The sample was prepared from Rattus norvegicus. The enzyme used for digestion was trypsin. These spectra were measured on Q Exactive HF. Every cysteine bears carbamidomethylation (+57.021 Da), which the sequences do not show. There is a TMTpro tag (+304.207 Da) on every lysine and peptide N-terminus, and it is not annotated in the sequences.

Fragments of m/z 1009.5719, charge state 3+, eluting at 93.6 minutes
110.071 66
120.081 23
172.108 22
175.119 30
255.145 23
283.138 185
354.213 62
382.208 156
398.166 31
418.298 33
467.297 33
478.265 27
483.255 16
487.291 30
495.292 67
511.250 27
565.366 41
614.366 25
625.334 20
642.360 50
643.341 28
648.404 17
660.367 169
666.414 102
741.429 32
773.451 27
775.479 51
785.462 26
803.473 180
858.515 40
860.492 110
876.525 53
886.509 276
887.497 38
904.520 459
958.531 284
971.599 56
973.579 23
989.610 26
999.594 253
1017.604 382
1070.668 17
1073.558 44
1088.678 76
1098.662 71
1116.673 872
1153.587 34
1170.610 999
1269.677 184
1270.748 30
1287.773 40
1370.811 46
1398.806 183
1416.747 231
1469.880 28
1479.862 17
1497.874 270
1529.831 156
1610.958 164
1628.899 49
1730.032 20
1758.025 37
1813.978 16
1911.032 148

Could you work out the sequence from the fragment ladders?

A neutral mass of 3025.694 Da follows from the precursor at m/z 1009.5719 with charge 3+.

The y series goes from the C-terminus, and its starting value is water plus a proton (19.018):
y1 175.119: +156.101 = R
y? 660.367: +485.248 = a gap that this step does not resolve
y? 773.451: +113.084 = L/I
y? 887.497: +114.046 = N
y? 958.531: +71.034 = A
y? 1073.558: +115.027 = D
y? 1170.610: +97.052 = P
y? 1269.677: +99.067 = V
y? 1416.747: +147.070 = F
y? 1529.831: +113.084 = L/I
y? 1628.899: +99.068 = V
y? 1813.978: +185.079 = a gap that may be A + N, or G + Q (this step gives no order)
y? 1911.032: +97.054 = P
Step from the last y ion to MH+: 1115.67 = a gap that this step does not resolve

With a proton (1.007) as the starting point, the b ladder from the N-terminus reads:
b1 418.298: +417.291 = L/I with the terminal +304.21
b2 565.366: +147.068 = F
b3 666.414: +101.048 = T
b4 803.473: +137.059 = H
b5 904.520: +101.047 = T
b6 1017.604: +113.084 = L/I
b7 1116.673: +99.069 = V
b9 1270.748: +154.075 = a gap that may be G + P (this step gives no order)
b10 1398.806: +128.058 = Q
b11 1497.874: +99.068 = V
b12 1610.958: +113.084 = L/I
b13 1758.025: +147.067 = F

From b 1270.748, y 1813.978 and the neutral mass: 57.02 = G

Reading, N- to C-terminus: LFTHTLVPGQVLFVPDANL[485.248]R (unresolved stretches are given as masses). I and L are not distinguished.

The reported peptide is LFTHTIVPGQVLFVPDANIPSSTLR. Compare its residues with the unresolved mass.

Gap 485.248 -> PSSTL (485.249)
Its calculated mass is 3025.693 Da, and the precursor gives 3025.694.

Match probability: 0.99
Annotation:
175.119 y1
660.367 y6
773.451 y7
887.497 y8
958.531 y9
1073.558 y10
1170.610 y11
1269.677 y12
1416.747 y13
1529.831 y14
1628.899 y15
1813.978 y17
1911.032 y18
418.298 b1
565.366 b2
666.414 b3
803.473 b4
904.520 b5
1017.604 b6
1116.673 b7
1270.748 b9
1398.806 b10
1497.874 b11
1610.958 b12
1758.025 b13
642.360 y6-H2O
643.341 y6-NH3
1153.587 y11-NH3
648.404 b3-H2O
785.462 b4-H2O
886.509 b5-H2O
999.594 b6-H2O
1098.662 b7-H2O
1479.862 b11-H2O
775.479 a4
876.525 a5
989.610 a6
1088.678 a7
1370.811 a10
1469.880 a11
1730.032 a13
283.138 internal PGQ
382.208 internal VPGQ
398.166 internal PDAN
495.292 internal PGQVL
511.250 internal PDANI
110.071 imm. H
120.081 imm. F